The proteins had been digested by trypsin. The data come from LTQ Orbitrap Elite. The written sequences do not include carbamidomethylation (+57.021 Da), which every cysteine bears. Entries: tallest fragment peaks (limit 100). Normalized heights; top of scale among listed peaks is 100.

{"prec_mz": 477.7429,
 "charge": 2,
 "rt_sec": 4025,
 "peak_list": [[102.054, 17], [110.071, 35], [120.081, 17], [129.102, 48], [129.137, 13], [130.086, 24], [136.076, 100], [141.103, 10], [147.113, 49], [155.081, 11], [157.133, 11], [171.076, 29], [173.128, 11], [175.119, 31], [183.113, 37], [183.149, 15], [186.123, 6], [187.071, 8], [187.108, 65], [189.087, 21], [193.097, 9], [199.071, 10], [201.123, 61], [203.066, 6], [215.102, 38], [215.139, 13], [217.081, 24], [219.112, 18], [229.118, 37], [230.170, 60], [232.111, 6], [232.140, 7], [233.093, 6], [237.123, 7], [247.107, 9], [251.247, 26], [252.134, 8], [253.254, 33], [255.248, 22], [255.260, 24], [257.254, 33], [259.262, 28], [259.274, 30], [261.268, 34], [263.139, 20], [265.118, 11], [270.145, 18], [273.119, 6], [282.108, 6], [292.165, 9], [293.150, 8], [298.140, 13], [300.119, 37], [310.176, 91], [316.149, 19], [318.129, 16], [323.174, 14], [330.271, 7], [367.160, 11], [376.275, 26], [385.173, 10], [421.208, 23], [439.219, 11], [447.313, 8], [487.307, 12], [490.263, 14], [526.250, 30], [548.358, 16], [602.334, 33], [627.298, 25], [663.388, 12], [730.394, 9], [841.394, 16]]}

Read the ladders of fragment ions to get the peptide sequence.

Precursor at m/z 477.7429 and 2+, hence neutral mass 953.471 Da.

The y ions, taken from the C-terminus, build up from water plus a proton (19.018):
y1 147.113: +128.095 = K
y2 310.176: +163.063 = Y
y3 439.219: +129.043 = E
y4 526.250: +87.031 = S
y5 627.298: +101.048 = T
y7 841.394: +214.096 = a gap (could be D + V, in either order)
The last y ion falls 113.08 short of MH+, which corresponds to L/I

What the steps support is L{214.096}TSEYK; they leave the rest open. Mass does not tell L from I, so L stands for either.

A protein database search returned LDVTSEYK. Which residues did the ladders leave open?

214.096: DV, 214.095 by calculation
The peptide's calculated mass is 953.471 Da.

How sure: near certain, 99%
Ion assignments: 147.113 y1, 310.176 y2, 439.219 y3, 526.250 y4, 627.298 y5, 841.394 y7, 229.118 b2, 129.102 y1-18, 130.086 y1-17, 292.165 y2-18, 293.150 y2-17, 421.208 y3-18, 201.123 a2, 298.140 internal DVT-18, 300.119 internal TSE-18, 316.149 internal DVT, 318.129 internal TSE, 102.054 Imm-E, 136.076 Imm-Y